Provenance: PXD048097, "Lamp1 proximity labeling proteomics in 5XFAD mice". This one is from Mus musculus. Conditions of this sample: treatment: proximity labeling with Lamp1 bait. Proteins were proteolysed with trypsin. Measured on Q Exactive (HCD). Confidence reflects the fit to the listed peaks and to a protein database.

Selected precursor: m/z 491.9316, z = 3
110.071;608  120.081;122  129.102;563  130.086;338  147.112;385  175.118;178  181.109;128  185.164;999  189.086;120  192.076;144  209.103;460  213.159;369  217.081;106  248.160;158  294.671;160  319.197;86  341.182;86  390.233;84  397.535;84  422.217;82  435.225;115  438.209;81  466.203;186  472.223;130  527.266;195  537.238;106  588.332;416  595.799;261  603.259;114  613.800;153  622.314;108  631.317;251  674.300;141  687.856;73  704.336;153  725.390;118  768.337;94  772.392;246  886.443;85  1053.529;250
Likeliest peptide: VIAHGK(+27.99)DHPTAATK
Confidence: 85%
Other candidates: none found
Mods: formylation on K6; Molecular formula: C64H104N20O20; Monoisotopic mass: 1472.7736 Da; Precursor mass error: -0.4 ppm; Share of listed intensity explained: 76%; Measured neutral mass: 1472.773 Da; Order not fixed by the main ion series: G5-D7, P9-T10
Peak annotations:
185.164  a2
110.071  immonium H
129.102  y1-H2O
209.103  internal AH
588.332  y6
147.112  y1
213.159  b2
130.086  y1-NH3
595.799  y11^2
631.317  y12^2
1053.529  y10
527.266  y10^2
466.203  internal HGK(+27.99)D
294.671  y6^2
248.160  y2
181.109  internal AH-CO
725.390  y7
622.314  y12-H2O^2
319.197  y3
341.182  internal PTAA
886.443  b8
390.233  y4
397.535  y11^3
687.856  y13^2